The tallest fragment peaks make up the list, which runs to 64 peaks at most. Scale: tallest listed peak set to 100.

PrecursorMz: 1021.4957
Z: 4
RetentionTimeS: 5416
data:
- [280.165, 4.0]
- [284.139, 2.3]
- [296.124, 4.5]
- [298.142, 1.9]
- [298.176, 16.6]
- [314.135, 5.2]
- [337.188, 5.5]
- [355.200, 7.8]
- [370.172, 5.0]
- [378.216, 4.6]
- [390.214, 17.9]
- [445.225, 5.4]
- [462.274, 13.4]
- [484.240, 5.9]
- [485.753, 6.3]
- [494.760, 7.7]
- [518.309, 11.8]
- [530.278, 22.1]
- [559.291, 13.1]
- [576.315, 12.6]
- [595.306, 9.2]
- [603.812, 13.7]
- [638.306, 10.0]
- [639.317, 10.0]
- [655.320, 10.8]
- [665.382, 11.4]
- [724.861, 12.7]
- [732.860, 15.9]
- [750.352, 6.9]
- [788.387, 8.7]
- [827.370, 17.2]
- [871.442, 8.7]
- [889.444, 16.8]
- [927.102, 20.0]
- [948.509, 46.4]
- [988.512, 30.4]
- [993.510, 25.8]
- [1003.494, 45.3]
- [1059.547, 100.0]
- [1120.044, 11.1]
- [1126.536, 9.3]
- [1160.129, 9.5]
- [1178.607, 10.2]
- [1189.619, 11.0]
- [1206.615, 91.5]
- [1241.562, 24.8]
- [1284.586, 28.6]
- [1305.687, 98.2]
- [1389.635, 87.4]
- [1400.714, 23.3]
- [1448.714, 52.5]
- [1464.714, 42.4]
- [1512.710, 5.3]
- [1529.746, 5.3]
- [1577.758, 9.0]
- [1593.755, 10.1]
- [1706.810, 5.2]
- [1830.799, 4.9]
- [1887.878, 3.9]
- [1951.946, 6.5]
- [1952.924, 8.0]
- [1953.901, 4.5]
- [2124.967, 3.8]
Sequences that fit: {"KIGYNPDTVAFVPISGWNGDNMLEPSANM[+15.9949]PWFKGWK": 0.65, "KIGYNPDTVAFVPISGWNGDNM[+15.9949]LEPSANMPWFKGWK": 0.30}
Too few site-determining ions to place the modification firmly.
Protein: Elongation factor 1-alpha 1 (Eef1a1, P10126)
Location: 180-215
Taxon: Mus musculus
Neutral mass: 4081.954 Da
Assignments (top candidate): 280.165 [PIS-H2O internal] | 284.139 [PW internal] | 296.124 [PDT-H2O internal] | 298.176 [PIS internal] | 314.135 [PDT internal] | 337.188 [b6++] | 355.200 [PISG internal] | 370.172 [PSAN internal] | 390.214 [y3+] | 445.225 [b8++] | 462.274 [b4+] | 484.240 [PDTVA internal] | 485.753 [b9-H2O++] | 494.760 [b9++] | 518.309 [y4+] | 530.278 [b10++] | 559.291 [b5-NH3+] | 576.315 [b5+] | 595.306 [b11-NH3++] | 603.812 [b11++] | 655.320 [PISGWN internal] | 665.382 [y5+] | 732.860 [y12++] | 788.387 [b7+] | 889.444 [b8+] | 948.509 [y7+] | 988.512 [b9+] | 1059.547 [b10+] | 1206.615 [b11+] | 1284.586 [y22++] | 1305.687 [b12+] | 1389.635 [y24++] | 1400.714 [y12-CH4SO+] | 1464.714 [y12+] | 1512.710 [y26++] | 1593.755 [y13+]

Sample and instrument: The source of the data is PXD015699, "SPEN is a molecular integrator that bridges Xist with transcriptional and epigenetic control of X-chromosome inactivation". The sample was sourced from Mus musculus. The sample: material: nuclear extract; extract: GFP-trap immunoprecipitate. Protease for the digest: trypsin. The instrument was Q Exactive HF-X, and the fragmentation method was HCD.